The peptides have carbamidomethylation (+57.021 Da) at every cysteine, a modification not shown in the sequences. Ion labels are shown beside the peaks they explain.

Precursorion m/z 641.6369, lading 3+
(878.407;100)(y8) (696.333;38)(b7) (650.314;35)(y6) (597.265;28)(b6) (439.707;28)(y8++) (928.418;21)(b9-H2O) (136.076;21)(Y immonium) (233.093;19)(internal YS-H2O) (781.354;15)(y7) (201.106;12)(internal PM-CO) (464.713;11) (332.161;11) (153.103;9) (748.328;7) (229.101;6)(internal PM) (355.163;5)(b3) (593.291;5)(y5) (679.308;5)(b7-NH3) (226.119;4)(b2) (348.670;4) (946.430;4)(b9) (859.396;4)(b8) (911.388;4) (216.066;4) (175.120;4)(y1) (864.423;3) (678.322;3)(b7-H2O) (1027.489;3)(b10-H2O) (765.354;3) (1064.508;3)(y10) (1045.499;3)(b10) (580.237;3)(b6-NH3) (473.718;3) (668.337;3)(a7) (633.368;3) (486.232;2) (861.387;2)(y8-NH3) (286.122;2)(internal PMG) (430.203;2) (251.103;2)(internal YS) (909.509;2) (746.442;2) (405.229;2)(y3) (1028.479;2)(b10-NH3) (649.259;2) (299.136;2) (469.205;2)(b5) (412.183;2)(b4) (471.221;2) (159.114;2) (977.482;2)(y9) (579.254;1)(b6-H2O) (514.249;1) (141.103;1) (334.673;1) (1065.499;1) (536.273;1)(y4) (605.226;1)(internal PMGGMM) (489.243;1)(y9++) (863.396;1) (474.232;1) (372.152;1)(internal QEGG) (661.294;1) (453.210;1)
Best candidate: PQEGGQVYSVPMGGMMVR - secure
Mods: none; Chemical formula: C81H131N23O25S3; Precursor error: +2.1 ppm; Intensity explained: 82%; Residues the ladder does not order: P1-Q2, M16-V17

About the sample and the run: Source species: Homo sapiens. Fragmentation method: HCD.